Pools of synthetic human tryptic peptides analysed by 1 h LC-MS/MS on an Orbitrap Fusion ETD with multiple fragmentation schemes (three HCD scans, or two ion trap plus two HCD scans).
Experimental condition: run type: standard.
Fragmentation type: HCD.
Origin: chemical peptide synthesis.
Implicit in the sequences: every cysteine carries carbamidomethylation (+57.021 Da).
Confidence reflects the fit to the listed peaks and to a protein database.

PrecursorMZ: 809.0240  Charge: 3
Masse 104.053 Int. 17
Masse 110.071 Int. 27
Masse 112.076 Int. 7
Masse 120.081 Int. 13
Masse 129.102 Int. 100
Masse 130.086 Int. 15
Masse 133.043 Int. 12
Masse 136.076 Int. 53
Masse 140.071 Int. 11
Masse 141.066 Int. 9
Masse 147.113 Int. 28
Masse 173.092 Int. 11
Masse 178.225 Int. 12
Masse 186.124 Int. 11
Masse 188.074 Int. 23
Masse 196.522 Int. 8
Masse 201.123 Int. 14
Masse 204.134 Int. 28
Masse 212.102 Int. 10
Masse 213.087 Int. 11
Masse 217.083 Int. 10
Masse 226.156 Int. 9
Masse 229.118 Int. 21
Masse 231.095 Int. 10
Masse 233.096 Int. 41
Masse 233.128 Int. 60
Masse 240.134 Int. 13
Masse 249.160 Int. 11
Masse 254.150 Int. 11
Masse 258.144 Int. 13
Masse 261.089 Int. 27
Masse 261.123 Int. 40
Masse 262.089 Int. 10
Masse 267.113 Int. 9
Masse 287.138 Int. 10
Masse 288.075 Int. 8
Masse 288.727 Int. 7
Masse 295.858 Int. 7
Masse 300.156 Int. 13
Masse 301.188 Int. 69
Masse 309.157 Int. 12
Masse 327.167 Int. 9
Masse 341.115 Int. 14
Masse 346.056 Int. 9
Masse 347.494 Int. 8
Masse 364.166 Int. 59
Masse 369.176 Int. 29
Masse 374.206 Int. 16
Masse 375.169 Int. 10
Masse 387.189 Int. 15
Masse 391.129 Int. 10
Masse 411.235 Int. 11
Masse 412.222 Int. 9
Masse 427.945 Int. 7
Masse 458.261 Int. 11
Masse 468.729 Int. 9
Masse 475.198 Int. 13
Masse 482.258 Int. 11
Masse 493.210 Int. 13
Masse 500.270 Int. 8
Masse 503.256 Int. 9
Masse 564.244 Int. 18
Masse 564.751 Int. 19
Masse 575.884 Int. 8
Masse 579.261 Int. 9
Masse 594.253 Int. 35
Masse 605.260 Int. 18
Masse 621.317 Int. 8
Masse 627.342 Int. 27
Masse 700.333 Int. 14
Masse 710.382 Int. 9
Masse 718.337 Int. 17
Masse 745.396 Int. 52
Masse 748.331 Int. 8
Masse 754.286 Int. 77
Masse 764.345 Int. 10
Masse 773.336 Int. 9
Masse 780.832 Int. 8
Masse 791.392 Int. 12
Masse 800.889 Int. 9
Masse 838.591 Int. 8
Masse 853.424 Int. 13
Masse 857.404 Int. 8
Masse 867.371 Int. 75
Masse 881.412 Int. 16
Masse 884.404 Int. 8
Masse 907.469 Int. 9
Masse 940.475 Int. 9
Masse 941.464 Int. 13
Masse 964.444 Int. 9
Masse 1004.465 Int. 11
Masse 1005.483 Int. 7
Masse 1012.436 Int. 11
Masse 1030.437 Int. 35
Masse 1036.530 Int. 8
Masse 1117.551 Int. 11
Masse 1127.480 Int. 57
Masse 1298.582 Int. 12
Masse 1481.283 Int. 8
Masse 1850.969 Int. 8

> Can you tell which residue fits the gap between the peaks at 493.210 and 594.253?
Gap of 101.043 observed, consistent with residue mass 101.048 for threonine (T).

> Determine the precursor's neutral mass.
Using (m/z − 1.00728) × 3, the mass is 2424.050 Da.

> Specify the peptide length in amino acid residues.
Residues: 20.

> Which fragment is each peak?
* 147.113 = y1
* 204.134 = y2
* 364.166 = y3
* 493.210 = y4
* 594.253 = y5
* 754.286 = y6
* 867.371 = y7
* 1030.437 = y8
* 1127.480 = y9
* 564.244 = y9++
* 261.089 = b2
* 605.260 = b5
* 718.337 = b6
* 881.412 = b7
* 1012.436 = b8
* 1298.582 = b11
* 129.102 = y1-H2O
* 130.086 = y1-NH3
* 186.124 = y2-H2O
* 475.198 = y4-H2O
* 700.333 = b6-H2O
* 233.096 = a2
* 374.206 = internal PYL
* 375.169 = internal NPY
* 391.129 = internal CTE
* 458.261 = internal SEKI
* 104.053 = imm. M
* 133.043 = imm. C(cam)
* 136.076 = imm. Y
* 564.751 = y9++ isotope

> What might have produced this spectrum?
MESEKIYMTANPYLCTECGK 0.99

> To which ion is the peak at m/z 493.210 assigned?
At m/z 493.210: y4, corresponding to the last 4 residues (ECGK), charge 1+.

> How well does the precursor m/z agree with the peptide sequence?
Calculation gives m/z 809.0229, hence an error of +1.3 ppm.

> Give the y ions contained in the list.
y1, y2, y3, y4, y5, y6, y7, y8 and y9.